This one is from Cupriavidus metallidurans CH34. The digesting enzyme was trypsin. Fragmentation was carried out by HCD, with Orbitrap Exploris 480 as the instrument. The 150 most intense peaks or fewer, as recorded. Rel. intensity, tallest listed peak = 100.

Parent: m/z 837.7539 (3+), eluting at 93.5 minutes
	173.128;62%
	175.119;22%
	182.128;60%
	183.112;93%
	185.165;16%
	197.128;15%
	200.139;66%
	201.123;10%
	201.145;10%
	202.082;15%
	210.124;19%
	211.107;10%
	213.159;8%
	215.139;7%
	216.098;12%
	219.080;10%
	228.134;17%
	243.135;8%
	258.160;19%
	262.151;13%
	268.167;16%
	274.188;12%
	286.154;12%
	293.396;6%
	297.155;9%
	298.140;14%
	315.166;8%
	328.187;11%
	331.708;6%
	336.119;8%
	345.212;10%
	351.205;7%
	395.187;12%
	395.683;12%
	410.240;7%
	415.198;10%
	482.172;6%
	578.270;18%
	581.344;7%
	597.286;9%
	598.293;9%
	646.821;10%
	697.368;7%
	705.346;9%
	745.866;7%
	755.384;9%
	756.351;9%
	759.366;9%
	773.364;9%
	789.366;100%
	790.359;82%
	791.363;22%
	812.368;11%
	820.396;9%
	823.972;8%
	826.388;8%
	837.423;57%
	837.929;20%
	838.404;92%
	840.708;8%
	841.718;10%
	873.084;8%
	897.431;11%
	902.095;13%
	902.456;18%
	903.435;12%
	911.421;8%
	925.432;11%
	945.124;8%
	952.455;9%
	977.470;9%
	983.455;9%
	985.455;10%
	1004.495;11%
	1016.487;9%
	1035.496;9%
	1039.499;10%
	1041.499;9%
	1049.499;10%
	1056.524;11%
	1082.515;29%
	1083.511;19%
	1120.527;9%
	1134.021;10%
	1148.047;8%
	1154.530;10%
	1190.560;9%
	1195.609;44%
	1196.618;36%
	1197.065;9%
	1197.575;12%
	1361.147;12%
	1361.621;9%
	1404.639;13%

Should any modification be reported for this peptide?
Yes, modified as follows: oxidation on M15 and carbamidomethylation on C19.

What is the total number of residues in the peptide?
It contains 23 residues.

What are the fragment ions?
y(1)+ +R (175.119); y(5)+ (578.270); y(7)+ +PN (789.366); y(7)++ (395.187); y(8)+ +I (902.456); y(9)+ +M[Oxidation] (1049.499); y(10)+ +A (1120.527); b(2)+ +VL (213.159); b(3)+ +D (328.187); b(10)+ (1082.515); b(11)+ +L (1195.609); y(2)-H2O+ (258.160); y(10)-CH4SO+ (1056.524); y(17)-NH3++ (903.435); a(2)+ (185.165); int(PVA) (268.167); int(PVAM[Oxidation]) (415.198); b(10)+ isotope (1083.511); b(11)+ isotope (1196.618)

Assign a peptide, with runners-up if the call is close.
{"VLDYPTHAANLPVAM[Oxidation]IPNC[Carbamidomethyl]AATR": "99%"}

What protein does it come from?
Fumarate hydratase class I (fumA, Q1LL24), residues 273 to 295.

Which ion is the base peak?
That peak, m/z 789.366, is y(7)+: the last 7 residues (PNCAATR), charge 1+.